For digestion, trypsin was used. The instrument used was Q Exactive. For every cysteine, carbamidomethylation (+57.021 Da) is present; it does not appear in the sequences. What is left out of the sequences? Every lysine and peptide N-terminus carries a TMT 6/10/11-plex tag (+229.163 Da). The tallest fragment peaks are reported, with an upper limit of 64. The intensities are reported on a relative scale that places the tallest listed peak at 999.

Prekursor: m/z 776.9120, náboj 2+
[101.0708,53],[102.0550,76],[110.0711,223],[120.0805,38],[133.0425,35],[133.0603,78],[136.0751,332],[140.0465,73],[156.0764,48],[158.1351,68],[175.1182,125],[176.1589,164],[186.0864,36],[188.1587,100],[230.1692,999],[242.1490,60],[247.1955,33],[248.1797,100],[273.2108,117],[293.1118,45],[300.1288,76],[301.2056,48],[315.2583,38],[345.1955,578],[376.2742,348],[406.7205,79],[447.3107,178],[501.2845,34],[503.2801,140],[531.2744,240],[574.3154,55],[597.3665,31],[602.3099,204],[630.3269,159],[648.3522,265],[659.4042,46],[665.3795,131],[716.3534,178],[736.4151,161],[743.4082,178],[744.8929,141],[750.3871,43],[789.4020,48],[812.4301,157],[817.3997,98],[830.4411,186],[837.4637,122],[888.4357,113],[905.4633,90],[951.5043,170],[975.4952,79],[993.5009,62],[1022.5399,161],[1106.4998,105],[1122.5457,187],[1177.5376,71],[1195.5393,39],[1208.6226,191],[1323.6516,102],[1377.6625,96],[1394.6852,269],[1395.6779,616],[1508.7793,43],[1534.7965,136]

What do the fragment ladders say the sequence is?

Neutral mass 1551.809 Da (precursor m/z 776.9120, 2+).

The y ladder begins at 19.018 (water plus a proton) and is read from the C-terminus:
y1 376.2742: +357.2564 = K(+229.16)
y2 447.3107: +71.0365 = A
y(n) 665.3795: +218.0688 = a mass that would fit A + M(+15.99), or M + S
y(n) 736.4151: +71.0356 = A
y(n) 837.4637: +101.0486 = T
y(n) 951.5043: +114.0406 = N
y(n) 1022.5399: +71.0356 = A
y(n) 1208.6226: +186.0827 = W
Delta (MH+ - last y): 344.19 = D with the terminal +229.16

b fragments, read from the N-terminus, starting with one proton (1.007):
b1 345.1955: +344.1882 = D with the terminal +229.16
b2 531.2744: +186.0789 = W
b3 602.3099: +71.0355 = A
b4 716.3534: +114.0435 = N
b5 817.3997: +101.0463 = T
b6 888.4357: +71.0360 = A
b(n) 1106.4998: +218.0641 = a mass that would fit A + M(+15.99), or M + S
b(n) 1177.5376: +71.0378 = A
Last b ion to MH+ minus water: 357.27 = K(+229.16)

Sequence with mass gaps: DWANTA{218.0641}AK.

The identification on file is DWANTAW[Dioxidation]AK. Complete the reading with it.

W[Dioxidation] accounts for the 218.0641 gap (calc. 218.069).
Calculated mass 1551.809 Da; observed 1551.809 Da.

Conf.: 0.90
Matched peaks:
* 230.1692 = intact tag
* 345.1955 = b1+
* 376.2742 = y1+
* 447.3107 = y2+
* 503.2801 = a2+
* 531.2744 = b2+
* 574.3154 = a3+
* 602.3099 = b3+
* 648.3522 = y3-NH3+
* 665.3795 = y3+
* 716.3534 = b4+
* 736.4151 = y4+
* 789.4020 = a5+
* 817.3997 = b5+
* 837.4637 = y5+
* 888.4357 = b6+
* 951.5043 = y6+
* 1022.5399 = y7+
* 1106.4998 = b7+
* 1177.5376 = b8+
* 1208.6226 = y8+